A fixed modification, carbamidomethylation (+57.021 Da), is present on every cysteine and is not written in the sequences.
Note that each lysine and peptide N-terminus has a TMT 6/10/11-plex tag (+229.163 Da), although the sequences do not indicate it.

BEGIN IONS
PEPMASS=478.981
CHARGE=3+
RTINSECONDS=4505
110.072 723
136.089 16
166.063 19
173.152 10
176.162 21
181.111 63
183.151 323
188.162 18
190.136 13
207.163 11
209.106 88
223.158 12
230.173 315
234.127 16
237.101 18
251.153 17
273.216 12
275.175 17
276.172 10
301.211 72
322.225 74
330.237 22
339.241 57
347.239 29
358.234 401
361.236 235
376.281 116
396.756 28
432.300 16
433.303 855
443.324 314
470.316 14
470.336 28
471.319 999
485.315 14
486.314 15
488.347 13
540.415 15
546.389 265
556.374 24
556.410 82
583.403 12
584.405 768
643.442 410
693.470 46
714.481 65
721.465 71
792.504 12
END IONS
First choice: AGIIHAPIGK
Probability: 99%
PTMs: only the fixed ones | Matched intensity: 89% | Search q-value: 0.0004 | Precursor neutral mass: 1433.921 Da
Fragment annotation: {"y1": 376.281, "y2": 433.303, "y3": 546.389, "y4": 643.442, "y4^2": 322.225, "y5": 714.481, "b1": 301.211, "b2": 358.234, "b3": 471.319, "b4": 584.405, "b5": 721.465, "b5^2": 361.236, "b6": 792.504, "b6^2": 396.756, "a1": 273.216, "a2": 330.237, "a3": 443.324, "a4": 556.410, "a5": 693.470, "int. HA-28": 181.111, "int. HA": 209.106, "int. IH-28": 223.158, "int. IH": 251.153, "immonium H": 110.072, "cleaved tag": 230.173}

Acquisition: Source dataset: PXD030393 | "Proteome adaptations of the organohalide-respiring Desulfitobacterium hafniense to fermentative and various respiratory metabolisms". The sample originates from Desulfitobacterium hafniense DCB-2. The sample: strain: DCB-2; material: cells; extract: OFF-Gel peptide fraction; fraction: 12. The peptides come from proteins digested with trypsin. Instrument: Orbitrap Fusion Lumos (fragmentation by HCD).